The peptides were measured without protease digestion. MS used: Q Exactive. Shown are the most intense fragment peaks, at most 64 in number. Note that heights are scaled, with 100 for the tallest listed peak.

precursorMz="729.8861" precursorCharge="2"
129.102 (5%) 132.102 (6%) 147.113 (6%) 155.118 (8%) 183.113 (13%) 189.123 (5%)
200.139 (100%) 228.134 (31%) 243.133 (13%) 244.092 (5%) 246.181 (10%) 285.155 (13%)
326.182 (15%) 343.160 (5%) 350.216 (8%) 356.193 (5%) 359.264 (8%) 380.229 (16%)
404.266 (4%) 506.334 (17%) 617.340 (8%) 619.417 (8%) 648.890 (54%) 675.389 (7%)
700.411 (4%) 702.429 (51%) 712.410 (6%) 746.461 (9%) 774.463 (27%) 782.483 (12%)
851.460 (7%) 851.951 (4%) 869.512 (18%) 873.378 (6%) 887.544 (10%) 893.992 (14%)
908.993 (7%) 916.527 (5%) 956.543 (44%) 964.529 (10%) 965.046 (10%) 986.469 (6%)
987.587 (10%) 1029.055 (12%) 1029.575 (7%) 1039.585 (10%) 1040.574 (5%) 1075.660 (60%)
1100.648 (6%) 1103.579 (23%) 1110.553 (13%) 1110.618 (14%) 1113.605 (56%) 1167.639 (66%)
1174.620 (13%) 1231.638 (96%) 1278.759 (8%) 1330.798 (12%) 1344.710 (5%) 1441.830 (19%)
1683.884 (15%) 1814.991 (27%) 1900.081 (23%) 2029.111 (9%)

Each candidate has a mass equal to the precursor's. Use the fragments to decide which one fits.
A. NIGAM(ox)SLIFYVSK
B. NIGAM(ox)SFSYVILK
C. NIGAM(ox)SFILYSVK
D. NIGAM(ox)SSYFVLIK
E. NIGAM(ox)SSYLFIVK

The answer is E.

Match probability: 99%
Interpreted peaks:
129.102 y1-H2O
147.113 y1
200.139 a2
228.134 b2
246.181 y2
285.155 b3
356.193 b4
359.264 y3
506.334 y4
619.417 y5
782.483 y6
869.512 y7
956.543 y8
1039.585 y9-CH4SO
1103.579 y9
1110.618 y10-CH4SO
1167.639 y11-CH4SO
1174.620 y10
1231.638 y11
1344.710 y12